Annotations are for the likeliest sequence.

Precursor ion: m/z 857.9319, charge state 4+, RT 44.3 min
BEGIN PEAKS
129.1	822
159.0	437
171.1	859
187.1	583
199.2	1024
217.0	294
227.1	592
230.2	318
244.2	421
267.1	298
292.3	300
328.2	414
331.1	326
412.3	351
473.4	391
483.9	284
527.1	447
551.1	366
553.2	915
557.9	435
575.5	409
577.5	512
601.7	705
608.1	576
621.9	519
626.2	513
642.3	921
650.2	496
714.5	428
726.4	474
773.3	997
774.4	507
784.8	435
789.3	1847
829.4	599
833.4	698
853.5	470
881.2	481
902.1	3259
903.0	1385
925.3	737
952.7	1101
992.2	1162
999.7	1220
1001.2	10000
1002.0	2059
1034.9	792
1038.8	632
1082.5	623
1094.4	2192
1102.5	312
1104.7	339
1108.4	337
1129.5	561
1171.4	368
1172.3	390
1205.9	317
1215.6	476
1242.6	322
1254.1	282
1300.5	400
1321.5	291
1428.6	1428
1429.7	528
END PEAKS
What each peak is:
ion	m/z
y5	553.2
y10	1038.8
y15^2	789.3
y17^2 +PE	902.1
y18^2 +T	952.7
y19^2 +P	1001.2
y21^2 +GE	1094.4
y22^2 +A	1129.5
y24^2 +TA	1215.6
b6	642.3
b7 +M	773.3
b9 +PE	999.7
b11 +TA	1171.4
b12 +A	1242.6
b12^2	621.9
b14 +GE	1428.6
b10-H2O	1082.5
a2	230.2
y19-H2O^2 or b29^3	992.2
b7+i	774.4
b14+i	1429.7
Proposed peptide: KEQAGQMPETAAGEPTPEPPRTSSPTSLPPLAR
How sure: 99%
Mods: none; Formula: C146H238N42O51S; Matched intensity: 56%; Backbone bonds with an ion: 11 of 32; Species: Mus musculus; Neutral mass: 3427.698 Da

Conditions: Sample origin: Mus musculus. Experimental condition: strain: Swiss; material: brain synaptic membrane fraction; time: postnatal day 15; extract: co-immunoprecipitation, on-bead tryptic digest. Digestion protease: trypsin. Fragmentation: HCD; instrument: Orbitrap Fusion. Expect fragment mass errors of up to 0.5 m/z.